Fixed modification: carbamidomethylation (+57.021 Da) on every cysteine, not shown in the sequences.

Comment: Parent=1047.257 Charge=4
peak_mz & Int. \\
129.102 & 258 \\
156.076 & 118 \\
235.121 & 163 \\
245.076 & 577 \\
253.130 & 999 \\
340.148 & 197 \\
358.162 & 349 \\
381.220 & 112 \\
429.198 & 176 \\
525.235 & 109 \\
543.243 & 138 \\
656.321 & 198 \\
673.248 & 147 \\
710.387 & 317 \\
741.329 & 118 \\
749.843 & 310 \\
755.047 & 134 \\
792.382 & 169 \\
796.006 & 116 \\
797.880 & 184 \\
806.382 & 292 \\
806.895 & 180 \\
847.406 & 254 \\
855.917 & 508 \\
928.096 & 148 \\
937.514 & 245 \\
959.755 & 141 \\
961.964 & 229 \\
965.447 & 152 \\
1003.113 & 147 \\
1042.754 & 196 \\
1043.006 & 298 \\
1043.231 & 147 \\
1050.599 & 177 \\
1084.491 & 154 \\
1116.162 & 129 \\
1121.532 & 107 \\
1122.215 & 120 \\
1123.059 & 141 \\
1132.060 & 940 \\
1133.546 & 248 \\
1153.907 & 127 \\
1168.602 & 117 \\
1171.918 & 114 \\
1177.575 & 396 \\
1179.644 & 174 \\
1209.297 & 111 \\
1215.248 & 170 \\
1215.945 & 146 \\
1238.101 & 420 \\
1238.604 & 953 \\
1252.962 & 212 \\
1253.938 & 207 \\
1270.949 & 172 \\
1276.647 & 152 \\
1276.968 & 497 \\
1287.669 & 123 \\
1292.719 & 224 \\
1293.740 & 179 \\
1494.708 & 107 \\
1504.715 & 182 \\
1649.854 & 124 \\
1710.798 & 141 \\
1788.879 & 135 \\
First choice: EDIANLADEFKDHLVPDPGCHYDQLIEINLSELKPH with an M+1 precursor (probable)
Modifications: only the fixed ones
Theoretical neutral mass: 4184.0161 Da
Source protein: Aconitate hydratase, mitochondrial (ACO2, Q99798)
Location: 313-348
Species: Homo sapiens
Measured neutral mass: 4184.999 Da (M+1 peak)
Order not shown by the fragments: E1-D2, A7-H13, P16-D17, P18-L25, S31-L33
Fragment assignments:
* 156.076 = y1
* 253.130 = y2
* 381.220 = y3
* 710.387 = y6
* 937.514 = y8
* 1050.599 = y9
* 1179.644 = y10
* 1292.719 = y11
* 1132.060 = y19²⁺
* 755.047 = y19³⁺
* 1238.101 = y21²⁺
* 1252.962 = y32³⁺
* 1276.647 = y33³⁺
* 245.076 = b2
* 358.162 = b3
* 429.198 = b4
* 543.243 = b5
* 656.321 = b6
* 749.843 = b13²⁺
* 806.382 = b14²⁺
* 855.917 = b15²⁺
* 961.964 = b17²⁺
* 1121.532 = b29³⁺
* 235.121 = y2-H2O
* 1123.059 = y19-H2O²⁺
* 340.148 = b3-H2O
* 525.235 = b5-H2O
* 741.329 = b13-NH3²⁺
* 797.880 = b14-NH3²⁺
* 847.406 = b15-NH3²⁺
* 1494.708 = b26-H2O²⁺
* 1042.754 = p-NH3⁴⁺
* 1043.006 = p-NH3⁴⁺ isotope
* 1238.604 = y21²⁺ isotope

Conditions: This sample is of Homo sapiens origin. Peptide fragmentation: HCD.